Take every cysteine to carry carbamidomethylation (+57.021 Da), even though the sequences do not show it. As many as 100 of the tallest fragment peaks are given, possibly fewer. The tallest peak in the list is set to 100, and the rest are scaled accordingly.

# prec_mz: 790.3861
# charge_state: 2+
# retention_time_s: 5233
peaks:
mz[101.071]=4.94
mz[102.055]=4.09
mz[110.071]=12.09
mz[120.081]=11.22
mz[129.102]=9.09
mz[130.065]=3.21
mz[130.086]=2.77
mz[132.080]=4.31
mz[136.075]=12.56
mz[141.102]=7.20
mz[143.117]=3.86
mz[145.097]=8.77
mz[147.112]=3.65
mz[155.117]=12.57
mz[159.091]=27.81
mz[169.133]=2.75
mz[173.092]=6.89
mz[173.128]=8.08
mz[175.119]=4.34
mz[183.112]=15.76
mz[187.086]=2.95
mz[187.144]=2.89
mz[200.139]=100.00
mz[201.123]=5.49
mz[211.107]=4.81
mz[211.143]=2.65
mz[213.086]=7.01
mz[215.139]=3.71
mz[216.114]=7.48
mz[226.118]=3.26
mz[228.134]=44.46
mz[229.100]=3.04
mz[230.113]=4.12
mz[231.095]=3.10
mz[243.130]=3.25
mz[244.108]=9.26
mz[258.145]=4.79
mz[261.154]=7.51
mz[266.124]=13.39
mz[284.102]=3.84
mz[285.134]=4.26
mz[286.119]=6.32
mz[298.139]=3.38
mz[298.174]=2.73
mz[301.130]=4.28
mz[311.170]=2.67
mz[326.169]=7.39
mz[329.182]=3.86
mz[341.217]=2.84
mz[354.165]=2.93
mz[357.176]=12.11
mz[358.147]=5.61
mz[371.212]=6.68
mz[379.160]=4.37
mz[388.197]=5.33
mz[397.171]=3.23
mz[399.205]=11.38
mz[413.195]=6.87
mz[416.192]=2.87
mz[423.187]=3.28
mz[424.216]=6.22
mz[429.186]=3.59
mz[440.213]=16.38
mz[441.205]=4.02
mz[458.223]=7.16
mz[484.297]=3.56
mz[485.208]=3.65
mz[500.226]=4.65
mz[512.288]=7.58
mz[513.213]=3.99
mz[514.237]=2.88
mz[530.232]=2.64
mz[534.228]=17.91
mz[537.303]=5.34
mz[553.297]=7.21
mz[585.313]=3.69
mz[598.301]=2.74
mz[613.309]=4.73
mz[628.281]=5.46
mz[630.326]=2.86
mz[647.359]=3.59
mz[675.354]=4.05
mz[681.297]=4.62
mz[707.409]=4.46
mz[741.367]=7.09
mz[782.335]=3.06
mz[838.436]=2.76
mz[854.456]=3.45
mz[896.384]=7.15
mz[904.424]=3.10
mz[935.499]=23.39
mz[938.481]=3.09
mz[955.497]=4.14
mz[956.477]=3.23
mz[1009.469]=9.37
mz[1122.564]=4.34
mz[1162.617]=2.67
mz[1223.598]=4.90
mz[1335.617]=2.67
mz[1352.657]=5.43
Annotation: 397.171 [y(3) +QYS], 534.228 [y(4) +H], 681.297 [y(5) +F], 782.335 [y(6) +T], 896.384 [y(7) +N], 1009.469 [y(8) +I], 1122.564 [y(9) +I], 1223.598 [y(10) +T], 228.134 [b(2) +NI], 357.176 [b(3) +E], 458.223 [b(4) +T], 379.160 [y(3)-H2O], 1335.617 [y(11)-NH3], 211.107 [b(2)-NH3], 440.213 [b(4)-H2O], 553.297 [b(5)-H2O], 200.139 [a(2)], 329.182 [a(3)], 187.144 [internal-TI-CO], 213.086 [internal-ET-H2O], 215.139 [internal-TI], 231.095 [internal-ET], 266.124 [internal-HQ], 285.134 [internal-FH], 341.217 [internal-IIN], 429.186 [internal-HQY], 500.226 [internal-NTFH], 514.237 [internal-TFHQ], 101.071 [immonium Q], 102.055 [immonium E], 110.071 [immonium H], 120.081 [immonium F], 136.075 [immonium Y]
Best candidate: NIETIINTFHQYS 99%
Theoretical neutral mass: 1578.7678 Da
Matched intensity: 48%
Bond coverage: 9 of 12
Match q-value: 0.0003
From protein: Protein S100-A9 (S100A9, P06702)
Residues: 11-23
Species: Homo sapiens
Precursor neutral mass: 1578.758 Da
Peptide ends: one end was not made by the enzyme
Stretches of unproven order: N1-I2, Q11-S13

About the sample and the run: The study's record names Mycobacterium tuberculosis and Homo sapiens. Sample conditions: extract: FASP tryptic digest. Protein cleavage by trypsin. Measured on Q Exactive (HCD).